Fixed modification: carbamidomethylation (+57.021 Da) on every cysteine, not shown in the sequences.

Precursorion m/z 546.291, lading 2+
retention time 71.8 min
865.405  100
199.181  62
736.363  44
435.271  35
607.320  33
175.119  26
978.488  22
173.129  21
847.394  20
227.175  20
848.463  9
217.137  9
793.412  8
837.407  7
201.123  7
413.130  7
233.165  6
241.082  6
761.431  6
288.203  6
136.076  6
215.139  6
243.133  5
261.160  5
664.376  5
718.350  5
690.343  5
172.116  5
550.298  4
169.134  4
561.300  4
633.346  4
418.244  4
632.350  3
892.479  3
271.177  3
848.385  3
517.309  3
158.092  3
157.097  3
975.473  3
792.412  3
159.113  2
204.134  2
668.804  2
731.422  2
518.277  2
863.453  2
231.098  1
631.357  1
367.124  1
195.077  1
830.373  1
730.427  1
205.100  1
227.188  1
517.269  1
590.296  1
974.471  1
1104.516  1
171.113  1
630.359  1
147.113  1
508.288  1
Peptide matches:
1. LLEEGDFLR	99%
Modifications: none; Elemental formula: C49H78N12O16; Calculated monoisotopic mass: 1090.5659 Da; Matched intensity: 72%; Backbone bonds with an ion: 8 of 8; Neutral mass: 1090.567 Da
Peak labels:
mz,ion
158.092,y1-NH3
175.119,y1
199.181,a2
215.139,internal LE-CO
227.175,b2
233.165,internal FL-CO
243.133,internal LE
261.160,internal FL
271.177,y2-NH3
288.203,y2
418.244,y3-NH3
435.271,y3
550.298,y4
590.296,y5-NH3
607.320,y5
718.350,y6-H2O
736.363,y6
847.394,y7-H2O
848.385,y7-NH3
865.405,y7
978.488,y8
Likely co-fragmented peptide: MISPFLTQR [z=2] - y4 517.309, y5 664.376, y6 761.431, y7 848.463

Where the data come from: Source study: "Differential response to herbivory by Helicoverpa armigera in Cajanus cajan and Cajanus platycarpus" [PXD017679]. Sample origin: Cajanus cajan. The protease here was trypsin. Data acquired on Q Exactive HF.